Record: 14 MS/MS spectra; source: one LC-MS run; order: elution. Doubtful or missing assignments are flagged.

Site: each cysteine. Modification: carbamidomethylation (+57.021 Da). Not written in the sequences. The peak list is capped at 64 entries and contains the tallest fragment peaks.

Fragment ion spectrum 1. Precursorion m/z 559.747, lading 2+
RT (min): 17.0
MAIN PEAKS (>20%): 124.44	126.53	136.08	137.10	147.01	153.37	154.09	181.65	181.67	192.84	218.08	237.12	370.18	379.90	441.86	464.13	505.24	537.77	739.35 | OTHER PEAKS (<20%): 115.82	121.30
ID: YTDPHNSER
Est. probability: 90%
Peak labels: 136.08: imm Y, 237.12: a2, 370.18: y6^2+, 505.24: y4, 739.35: y6

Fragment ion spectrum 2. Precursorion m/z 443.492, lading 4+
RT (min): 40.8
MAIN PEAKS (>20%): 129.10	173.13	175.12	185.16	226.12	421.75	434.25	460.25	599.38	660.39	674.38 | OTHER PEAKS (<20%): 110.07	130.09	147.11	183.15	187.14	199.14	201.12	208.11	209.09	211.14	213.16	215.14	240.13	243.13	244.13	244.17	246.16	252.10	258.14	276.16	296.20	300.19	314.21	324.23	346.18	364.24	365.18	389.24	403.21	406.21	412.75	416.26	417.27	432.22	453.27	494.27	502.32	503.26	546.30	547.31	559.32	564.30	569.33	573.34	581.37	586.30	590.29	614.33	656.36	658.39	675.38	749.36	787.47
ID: KLEDAGAVARPASVSSGR
Est. probability: 60%
Peak labels: 175.12: y1, 244.13: y5-H2O^2+, 406.21: y4, 494.27: y10^2+, 546.30: b11-NH3^2+, 614.33: b6, 674.38: b14-H2O^2+
Further peaks fit a co-eluting peptide: VLTIANQK [z=2] - 147.11: y1, 213.16: b2, 314.21: b3, 460.25: y4, 573.34: y5, 787.47: y7

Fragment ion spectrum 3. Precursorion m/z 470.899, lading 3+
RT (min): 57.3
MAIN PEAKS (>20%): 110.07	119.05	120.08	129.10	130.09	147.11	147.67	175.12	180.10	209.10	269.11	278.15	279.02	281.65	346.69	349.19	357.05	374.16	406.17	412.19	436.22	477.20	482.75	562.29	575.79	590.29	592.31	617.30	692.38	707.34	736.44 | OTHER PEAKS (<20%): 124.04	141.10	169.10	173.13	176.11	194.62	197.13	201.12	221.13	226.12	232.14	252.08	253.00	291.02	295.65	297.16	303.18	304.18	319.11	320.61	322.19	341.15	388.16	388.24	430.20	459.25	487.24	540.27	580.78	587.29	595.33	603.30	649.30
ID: IM(+15.99)ADFNVTDGRR
Est. probability: 90%
Peak labels: 120.08: imm F, 175.12: y1, 194.62: y3^2+, 197.13: b2-CH4SO, 388.24: y3, 482.75: y8^2+, 540.27: y9^2+, 575.79: y10^2+, 587.29: y5-NH3, 617.30: y11-CH4SO^2+, 649.30: y11^2+
Further peaks fit a co-eluting peptide: MHHALIDGVSAMK [z=3] - 147.11: y1, 269.11: b2, 278.15: y2, 349.19: y3, 406.17: b3, 436.22: y4, 477.20: b4, 590.29: b5, 592.31: y6, 707.34: y7

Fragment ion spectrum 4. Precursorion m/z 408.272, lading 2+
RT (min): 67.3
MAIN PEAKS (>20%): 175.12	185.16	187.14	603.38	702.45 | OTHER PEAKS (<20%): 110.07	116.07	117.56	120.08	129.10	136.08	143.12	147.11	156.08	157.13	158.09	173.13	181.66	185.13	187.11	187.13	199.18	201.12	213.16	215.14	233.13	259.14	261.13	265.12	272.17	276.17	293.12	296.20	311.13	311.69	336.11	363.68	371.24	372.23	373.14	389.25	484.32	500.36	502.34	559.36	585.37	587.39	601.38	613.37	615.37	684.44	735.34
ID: IVTLLTR
Est. probability: 99%
Peak labels: 158.09: y1-NH3, 173.13: internal-VT-CO, 175.12: y1, 185.16: a2, 187.14: internal-TL-CO, 201.12: internal-VT, 213.16: b2, 215.14: internal-TL, 259.14: y2-NH3, 276.17: y2, 296.20: b3-H2O, 371.24: y3-H2O, 372.23: y3-NH3, 389.25: y3, 484.32: y4-H2O, 502.34: y4, 585.37: y5-H2O, 603.38: y5, 684.44: y6-H2O, 702.45: y6

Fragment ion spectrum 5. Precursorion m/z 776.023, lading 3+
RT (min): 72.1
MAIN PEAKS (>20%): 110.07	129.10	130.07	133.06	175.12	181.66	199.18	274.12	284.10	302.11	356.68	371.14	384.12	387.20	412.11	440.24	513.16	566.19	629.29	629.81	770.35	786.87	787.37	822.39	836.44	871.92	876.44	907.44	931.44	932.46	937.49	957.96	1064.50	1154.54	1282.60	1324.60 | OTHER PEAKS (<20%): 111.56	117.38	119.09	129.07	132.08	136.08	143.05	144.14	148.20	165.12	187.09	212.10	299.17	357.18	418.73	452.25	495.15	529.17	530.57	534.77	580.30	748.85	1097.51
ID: DWSADPGTTLGAGCTPAIDHQR
Est. probability: 90%
Peak labels: 110.07: imm H, 175.12: y1, 274.12: a2, 284.10: b2-H2O, 302.11: b2, 357.18: internal-PGTT, 371.14: b3-H2O, 418.73: y7^2+, 440.24: y3, 770.35: precursor-NH3^3+, 836.44: y7, 876.44: y17^2+, 937.49: y8, 1097.51: y9, 1154.54: y10, 1282.60: y12

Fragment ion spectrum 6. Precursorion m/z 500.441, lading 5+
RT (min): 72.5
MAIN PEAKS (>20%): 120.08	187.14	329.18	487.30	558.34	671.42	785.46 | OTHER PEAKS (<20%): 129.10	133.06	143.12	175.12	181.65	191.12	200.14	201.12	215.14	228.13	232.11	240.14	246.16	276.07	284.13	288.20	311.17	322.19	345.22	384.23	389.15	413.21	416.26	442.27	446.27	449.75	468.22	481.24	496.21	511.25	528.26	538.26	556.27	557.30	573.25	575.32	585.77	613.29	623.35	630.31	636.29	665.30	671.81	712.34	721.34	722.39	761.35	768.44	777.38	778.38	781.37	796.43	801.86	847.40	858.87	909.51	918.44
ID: QALADGIIDCVATDHAPHAEHEK
Est. probability: 90%
Peak labels: 129.10: y1-H2O, 384.23: b4, 413.21: y3, 481.24: y13^3+, 528.26: y9^2+, 538.26: b6-H2O, 556.27: b6, 585.77: y10^2+, 613.29: y5, 636.29: y11^2+, 671.81: y12^2+, 712.34: y13-H2O^2+, 721.34: y13^2+, 847.40: y7, 858.87: y15^2+, 918.44: y8
Further peaks fit a co-eluting peptide: TLNLAAQLR [z=2] - 175.12: y1, 215.14: b2, 288.20: y2, 329.18: b3, 416.26: y3, 442.27: b4, 487.30: y4, 558.34: y5, 671.42: y6, 785.46: y7

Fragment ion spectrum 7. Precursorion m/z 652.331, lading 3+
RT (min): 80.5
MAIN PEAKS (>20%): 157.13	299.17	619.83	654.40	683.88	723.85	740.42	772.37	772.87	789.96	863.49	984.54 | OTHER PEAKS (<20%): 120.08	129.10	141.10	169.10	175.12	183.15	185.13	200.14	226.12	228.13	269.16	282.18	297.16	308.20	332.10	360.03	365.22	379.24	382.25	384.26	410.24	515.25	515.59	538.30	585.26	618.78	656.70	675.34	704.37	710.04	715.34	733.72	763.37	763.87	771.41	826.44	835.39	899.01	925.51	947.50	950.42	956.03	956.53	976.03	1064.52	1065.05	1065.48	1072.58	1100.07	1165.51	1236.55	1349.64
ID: ALNIPPLATNDCHYVTR
Est. probability: 99%
Peak labels: 157.13: a2, 175.12: y1, 185.13: b2, 282.18: internal-PLA, 299.17: b3, 308.20: internal-IPP, 379.24: internal-PPLA, 538.30: y4, 618.78: y10^2+, 715.34: y12-NH3^2+, 723.85: y12^2+, 763.37: y13-H2O^2+, 763.87: y13-NH3^2+, 772.37: y13^2+, 772.87: y13^2+ isotope, 835.39: y6, 950.42: y7, 1165.51: y9, 1236.55: y10, 1349.64: y11

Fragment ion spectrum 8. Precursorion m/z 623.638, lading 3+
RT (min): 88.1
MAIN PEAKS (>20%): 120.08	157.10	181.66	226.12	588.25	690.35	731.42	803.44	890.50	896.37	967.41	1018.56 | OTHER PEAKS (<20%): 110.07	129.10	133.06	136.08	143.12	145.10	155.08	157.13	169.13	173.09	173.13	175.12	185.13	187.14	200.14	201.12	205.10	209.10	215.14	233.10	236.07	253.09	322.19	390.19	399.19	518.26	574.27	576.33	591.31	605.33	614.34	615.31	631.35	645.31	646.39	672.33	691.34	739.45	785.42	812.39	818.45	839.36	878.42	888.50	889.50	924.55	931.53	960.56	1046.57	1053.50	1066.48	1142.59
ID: ATAVEAFIVAGGGHPPASCG
Est. probability: 90%
Peak labels: 110.07: imm H, 120.08: imm F, 145.10: a2, 155.08: b2-H2O, 173.09: b2, 226.12: b3-H2O, 236.07: y2, 588.25: y6, 690.35: b7, 785.42: b8-H2O, 896.37: y10, 967.41: y11, 1066.48: y12

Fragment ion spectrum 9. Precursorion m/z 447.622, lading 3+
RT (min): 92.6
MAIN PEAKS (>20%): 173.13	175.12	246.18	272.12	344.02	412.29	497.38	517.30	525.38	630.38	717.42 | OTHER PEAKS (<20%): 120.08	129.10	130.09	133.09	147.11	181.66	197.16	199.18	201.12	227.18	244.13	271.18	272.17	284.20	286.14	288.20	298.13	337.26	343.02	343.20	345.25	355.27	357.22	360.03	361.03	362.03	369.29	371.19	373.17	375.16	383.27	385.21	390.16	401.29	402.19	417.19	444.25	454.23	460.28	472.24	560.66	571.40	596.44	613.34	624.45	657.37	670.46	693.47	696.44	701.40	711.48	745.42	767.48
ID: KLIGIVSIGDVVK
Est. probability: 99%
Peak labels: 129.10: y1-H2O, 130.09: y1-NH3, 147.11: y1, 173.13: y3^2+, 199.18: internal-LI-CO, 201.12: internal-SI, 227.18: internal-LI, 246.18: y2, 272.12: internal-GDV, 284.20: internal-LIG, 286.14: internal-IGD, 337.26: b3-H2O, 345.25: y3, 355.27: b3, 357.22: internal-GIVS, 371.19: internal-GDVV, 373.17: internal-SIGD, 383.27: internal-IGIV, 385.21: internal-IGDV, 412.29: b4, 460.28: y4, 497.38: a5, 517.30: y5, 525.38: b5, 624.45: b6, 630.38: y6, 693.47: b7-H2O, 711.48: b7, 717.42: y7

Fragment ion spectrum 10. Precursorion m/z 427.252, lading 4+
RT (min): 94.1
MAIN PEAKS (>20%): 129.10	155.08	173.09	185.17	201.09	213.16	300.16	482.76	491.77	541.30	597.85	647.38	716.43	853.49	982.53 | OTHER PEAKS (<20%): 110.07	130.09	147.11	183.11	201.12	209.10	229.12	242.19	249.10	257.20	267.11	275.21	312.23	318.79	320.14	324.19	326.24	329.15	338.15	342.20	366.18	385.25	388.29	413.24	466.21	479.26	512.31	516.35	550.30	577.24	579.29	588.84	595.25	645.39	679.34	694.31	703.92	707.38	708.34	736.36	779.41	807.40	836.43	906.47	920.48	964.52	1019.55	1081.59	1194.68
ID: AEVLVLVEHAEGALKK
Est. probability: 99%
Peak labels: 110.07: imm H, 129.10: y1-H2O, 130.09: y1-NH3, 147.11: y1, 173.09: a2, 185.17: internal-VL-CO, 201.09: b2, 201.12: internal-EV-CO, 209.10: internal-HA, 213.16: internal-VL, 229.12: internal-EV, 242.19: internal-LK, 249.10: internal-EH-H2O, 257.20: y2-H2O, 267.11: internal-EH, 275.21: y2, 300.16: b3, 312.23: internal-VLV, 320.14: internal-EHA-H2O, 324.19: internal-EVL-H2O, 326.24: internal-LVL, 329.15: internal-AEGA, 338.15: internal-EHA, 342.20: internal-EVL, 366.18: internal-VEH, 385.25: a4, 388.29: y3, 413.24: b4, 479.26: internal-LVEH, 482.76: y9-H2O^2+, 491.77: y9^2+, 512.31: b5, 516.35: y5, 541.30: y10^2+, 588.84: y11-H2O^2+, 597.85: y11^2+, 645.39: y6, 647.38: y12^2+, 703.92: y13^2+, 716.43: y7, 964.52: y9-H2O, 982.53: y9, 1081.59: y10, 1194.68: y11

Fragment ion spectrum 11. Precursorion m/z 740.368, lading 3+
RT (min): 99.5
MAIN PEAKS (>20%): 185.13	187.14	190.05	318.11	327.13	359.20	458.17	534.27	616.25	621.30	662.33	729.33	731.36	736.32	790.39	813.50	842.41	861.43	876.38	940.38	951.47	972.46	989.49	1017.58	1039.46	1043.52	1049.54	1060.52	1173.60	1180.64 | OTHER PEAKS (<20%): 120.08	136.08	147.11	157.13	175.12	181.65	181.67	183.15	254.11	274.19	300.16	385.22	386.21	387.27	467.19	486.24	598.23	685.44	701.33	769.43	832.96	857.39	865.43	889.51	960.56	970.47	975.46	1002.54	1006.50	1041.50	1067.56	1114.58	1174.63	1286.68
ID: ALLPIM(+15.99)NPGGSIVGM(+15.99)DFDPSR
Est. probability: 90%
Peak labels: 120.08: imm F, 157.13: a2, 175.12: y1, 185.13: b2, 359.20: y3, 621.30: y5, 736.32: y6, 769.43: b7, 876.38: y8-CH4SO, 940.38: y8, 1039.46: y9, 1049.54: b11-H2O, 1067.56: b11, 1180.64: b12

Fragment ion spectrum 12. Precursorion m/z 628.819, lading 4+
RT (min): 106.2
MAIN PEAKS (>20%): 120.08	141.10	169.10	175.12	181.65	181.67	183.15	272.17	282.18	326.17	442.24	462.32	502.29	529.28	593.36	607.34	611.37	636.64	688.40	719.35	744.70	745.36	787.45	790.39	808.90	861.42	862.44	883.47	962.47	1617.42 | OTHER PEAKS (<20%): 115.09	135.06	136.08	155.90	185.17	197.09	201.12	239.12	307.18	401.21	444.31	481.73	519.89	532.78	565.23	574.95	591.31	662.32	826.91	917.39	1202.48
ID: THDVNSTLQQIAELTAAGCDIVR
Est. probability: 90%
Peak labels: 175.12: y1, 239.12: b2, 502.29: y4, 529.28: y10-H2O^2+, 662.32: y5, 719.35: y6, 790.39: y7, 861.42: y8, 962.47: y9

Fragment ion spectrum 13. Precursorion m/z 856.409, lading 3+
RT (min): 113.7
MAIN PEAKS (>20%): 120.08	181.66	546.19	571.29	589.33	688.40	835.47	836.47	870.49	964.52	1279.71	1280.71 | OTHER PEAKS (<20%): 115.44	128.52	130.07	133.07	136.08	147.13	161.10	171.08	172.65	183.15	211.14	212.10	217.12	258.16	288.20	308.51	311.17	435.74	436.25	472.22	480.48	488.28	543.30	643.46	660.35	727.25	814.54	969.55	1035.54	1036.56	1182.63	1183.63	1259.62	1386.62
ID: WVEGVPM(+15.99)ADDPTAFAEFVTAERL
Est. probability: 90%
Peak labels: 120.08: imm F, 258.16: a2, 288.20: y2, 472.22: b4, 488.28: y4, 546.19: internal-PM(+15.99)ADD, 571.29: b5, 589.33: y5, 688.40: y6, 835.47: y7, 836.47: y7 isotope, 964.52: y8, 1035.54: y9, 1182.63: y10

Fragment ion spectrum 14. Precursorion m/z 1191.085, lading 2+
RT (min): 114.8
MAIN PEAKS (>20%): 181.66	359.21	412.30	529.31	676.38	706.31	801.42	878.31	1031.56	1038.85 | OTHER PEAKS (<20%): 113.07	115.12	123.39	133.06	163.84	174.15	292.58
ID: IDANYEPWTM(+15.99)LGNLAFGLPSR
Est. probability: 90%
Peak labels: 359.21: y3, 529.31: y5, 676.38: y6, 706.31: b6, 1031.56: y10

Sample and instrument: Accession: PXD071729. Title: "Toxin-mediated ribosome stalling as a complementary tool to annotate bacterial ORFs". Species sampled: Mycobacterium tuberculosis H37Rv. The proteins had been digested by trypsin. The instrument in this experiment was Orbitrap Eclipse.